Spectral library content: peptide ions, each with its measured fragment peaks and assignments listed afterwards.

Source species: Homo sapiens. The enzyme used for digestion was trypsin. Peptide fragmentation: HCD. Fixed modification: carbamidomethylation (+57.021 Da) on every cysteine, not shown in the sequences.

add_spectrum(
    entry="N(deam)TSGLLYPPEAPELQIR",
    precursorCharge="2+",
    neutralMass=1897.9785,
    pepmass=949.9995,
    data=[(136.076,1,"imm. Y"),(159.113,2),(171.077,1),(175.120,1,"y1"),(233.129,2),(258.146,7,"int. SGL"),(294.950,1),(351.513,1),(371.230,5,"int. SGLL"),(389.184,2),(411.189,2),(428.213,2),(437.955,1),(443.253,1),(446.227,1,"a5"),(456.210,6,"b5-H2O"),(474.223,8,"b5"),(500.261,1),(529.351,2,"y4"),(534.294,3),(541.294,2),(551.285,3),(552.281,2),(559.309,3,"a6"),(569.297,15,"b6-H2O"),(587.304,17,"b6"),(592.263,6),(619.277,3),(631.313,6),(696.335,2),(704.363,2),(705.349,6),(714.350,2),(715.339,5),(722.378,6,"a7"),(732.356,19,"b7-H2O"),(750.370,32,"b7"),(755.442,5,"y6"),(826.481,6,"y7"),(855.342,2),(955.524,2,"y8"),(1052.576,2,"y9"),(1053.590,2),(1107.329,1),(1149.629,100,"y10"),(1312.703,13,"y11"),(1558.864,2)]
)
Chance of being right: 99%

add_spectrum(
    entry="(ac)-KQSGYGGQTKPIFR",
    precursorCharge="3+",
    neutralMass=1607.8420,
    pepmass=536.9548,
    data=[(143.118,14,"a1"),(149.045,5),(157.076,2),(167.056,5),(169.134,2),(173.129,2),(175.119,23,"y1"),(183.056,3),(186.087,2,"int. GQ"),(188.139,47),(193.097,2),(197.129,4),(230.150,8,"int. TK"),(239.096,3),(243.109,2,"int. GGQ"),(254.151,2),(265.118,5),(266.665,2,"y4++"),(272.162,3),(281.052,7),(282.145,12,"b2-NH3"),(284.198,7),(288.202,4),(299.062,53),(299.172,29,"b2"),(301.062,2),(303.146,2),(305.162,2,"y2-NH3"),(312.175,2),(322.188,6,"y2"),(344.977,5),(351.169,2),(358.212,2,"a3"),(359.029,7),(365.146,2,"int. SGYG"),(386.205,6,"b3"),(391.163,3),(401.203,2),(415.036,19),(430.227,5),(452.881,2),(473.286,3),(473.779,7,"y8++"),(475.741,2),(486.768,3),(502.289,28,"y9++"),(503.108,6),(515.297,3,"y4-NH3"),(519.602,4),(525.276,16),(525.610,24),(527.290,2),(527.797,6),(528.288,5),(530.959,2,"precursor-H2O+++"),(531.282,11,"precursor-NH3+++"),(532.326,91,"y4"),(542.307,3),(545.303,2),(550.222,2),(583.819,17,"y10++"),(598.810,9),(612.330,30,"y11++"),(630.805,10),(631.304,10),(634.845,5),(644.380,3),(645.375,7),(646.843,6,"y12-H2O++"),(647.337,13,"y12-NH3++"),(651.273,2),(655.846,100,"y12++"),(660.422,12,"y5"),(668.345,5),(673.382,2),(692.331,5),(701.867,2),(702.352,6),(702.859,7),(704.854,5),(710.864,9,"y13-H2O++"),(711.366,22,"y13-NH3++"),(711.863,22,"y13-NH3++ 13C"),(719.874,10,"y13++"),(725.369,2),(746.432,3),(748.361,3),(755.435,2),(761.469,24,"y6"),(802.423,13),(826.515,2),(848.395,2,"b8"),(859.445,2),(872.517,2),(887.400,2),(889.531,5,"y7"),(946.553,6,"y8"),(1000.484,2),(1003.572,16,"y9"),(1557.209,2)]
)
Chance of being right: 90%
Competing matches: K(ac)QSGYGGQTKPIFR (confidence 10%)